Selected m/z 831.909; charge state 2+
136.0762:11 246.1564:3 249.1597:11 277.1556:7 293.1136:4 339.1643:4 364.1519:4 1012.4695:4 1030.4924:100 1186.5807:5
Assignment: LYEAGVPGTGQSAGEAR
Match probability: 0.90
Calculated monoisotopic mass: 1661.8009 Da | Explained intensity: 97% | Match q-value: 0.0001 | Neutral mass: 1661.803 Da | Stretches of unproven order: L1-Y2, E3-A4, G5-V6, P7-E15, A16-R17
Fragment matches: 136.0762 is Y immonium, 246.1564 is y(2), 249.1597 is a(2), 277.1556 is b(2), 293.1136 is YE internal, 364.1519 is YEA internal, 1012.4695 is y(11)-H2O, 1030.4924 is y(11), 1186.5807 is y(13)

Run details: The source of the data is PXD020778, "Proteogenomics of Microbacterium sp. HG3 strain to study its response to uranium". The sample was sourced from Microbacterium sp. Sample details: strain: HG3. The protease used was trypsin. Instrument of acquisition: Q Exactive HF.